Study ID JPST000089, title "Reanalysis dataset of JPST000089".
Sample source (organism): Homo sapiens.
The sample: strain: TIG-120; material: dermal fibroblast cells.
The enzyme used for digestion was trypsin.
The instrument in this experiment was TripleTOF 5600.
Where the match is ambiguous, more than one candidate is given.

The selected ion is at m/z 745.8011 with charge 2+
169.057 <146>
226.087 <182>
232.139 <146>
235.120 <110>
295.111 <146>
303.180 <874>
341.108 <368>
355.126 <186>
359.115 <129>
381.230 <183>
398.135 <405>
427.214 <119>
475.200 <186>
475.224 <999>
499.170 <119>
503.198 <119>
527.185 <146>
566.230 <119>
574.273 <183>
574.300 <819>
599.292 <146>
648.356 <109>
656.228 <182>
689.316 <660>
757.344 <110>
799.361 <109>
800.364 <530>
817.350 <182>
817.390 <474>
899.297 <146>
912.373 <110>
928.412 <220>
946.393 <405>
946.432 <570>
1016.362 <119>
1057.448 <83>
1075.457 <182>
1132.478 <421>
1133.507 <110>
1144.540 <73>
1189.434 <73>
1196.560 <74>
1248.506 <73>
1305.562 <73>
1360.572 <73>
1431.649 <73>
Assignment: EGGDGEEQDVGDAGR
Est. probability: 99%
Formula: C56H87N19O29; Backbone bonds with an ion: 9 of 14; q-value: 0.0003; From protein: Leucine-rich repeat-containing protein 47 (LRRC47, Q8N1G4); Protein's organism: Homo sapiens; Measured neutral mass: 1489.588 Da
Fragment matches:
ion	m/z
b2-H2O	169.057
y2	232.139
y3	303.180
b4-H2O	341.108
b4	359.115
b5-H2O	398.135
y5	475.224
y6	574.300
b7-H2O	656.228
y7	689.316
y8-H2O	799.361
y8-NH3	800.364
y8	817.390
b9-H2O	899.297
y9-H2O	928.412
y9	946.432
b10	1016.362
y10-H2O	1057.448
y10	1075.457
y11	1132.478